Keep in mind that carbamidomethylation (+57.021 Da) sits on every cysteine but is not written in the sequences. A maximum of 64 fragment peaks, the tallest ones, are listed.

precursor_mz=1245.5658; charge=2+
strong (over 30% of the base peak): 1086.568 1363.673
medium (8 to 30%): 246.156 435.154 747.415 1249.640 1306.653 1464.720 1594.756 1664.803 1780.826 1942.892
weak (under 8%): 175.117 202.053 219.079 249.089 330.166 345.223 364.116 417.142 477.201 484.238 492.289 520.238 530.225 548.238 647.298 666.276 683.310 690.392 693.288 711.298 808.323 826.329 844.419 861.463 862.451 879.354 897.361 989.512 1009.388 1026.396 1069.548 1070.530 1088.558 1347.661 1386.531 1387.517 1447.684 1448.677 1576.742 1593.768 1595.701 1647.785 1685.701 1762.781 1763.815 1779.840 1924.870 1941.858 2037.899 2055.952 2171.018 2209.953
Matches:
- AM(ox)TDLYDAETGGYPQNGPTFVAR - secure, 99%
Molecular formula: C108H160N28O38S | Intensity explained: 82% | Bond coverage: 20 of 22 | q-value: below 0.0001 | Protein: Glutaminase GtaA (SMACR_06286, A0A8S8ZZ04)
Labelled peaks:
175.117: y1
219.079: b2
246.156: y2
249.089: internal-M(ox)T
330.166: internal-TDL
345.223: y3
364.116: internal-M(ox)TD
417.142: b4-H2O
435.154: b4
477.201: internal-M(ox)TDL
484.238: b5-CH4SO
492.289: y4
530.225: b5-H2O
548.238: b5
683.310: a6
690.392: y6
693.288: b6-H2O
711.298: b6
747.415: y7
808.323: b7-H2O
826.329: b7
844.419: y8-NH3
861.463: y8
879.354: b8-H2O
897.361: b8
989.512: y9
1026.396: b9
1069.548: y10-NH3
1086.568: y10
1249.640: y11
1306.653: y12
1363.673: y13
1386.531: b13-H2O
1447.684: y14-NH3
1448.677: y14-NH3 isotope
1464.720: y14
1576.742: y15-NH3
1593.768: y15
1647.785: y16-NH3
1664.803: y16
1762.781: y17-NH3
1779.840: y17
1924.870: y18-H2O
1942.892: y18
2055.952: y19
2171.018: y20

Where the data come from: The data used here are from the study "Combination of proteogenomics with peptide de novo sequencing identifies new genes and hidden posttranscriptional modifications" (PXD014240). The sample was sourced from Sordaria macrospora. Conditions of this sample: strain: R19027 (wild type); genotype: wild type; genome: PRJNA391581; material: mycelium; time: 7 days; medium: BMM liquid medium; method: trypsin digestion, pH 8. Proteins were subjected to digestion with trypsin.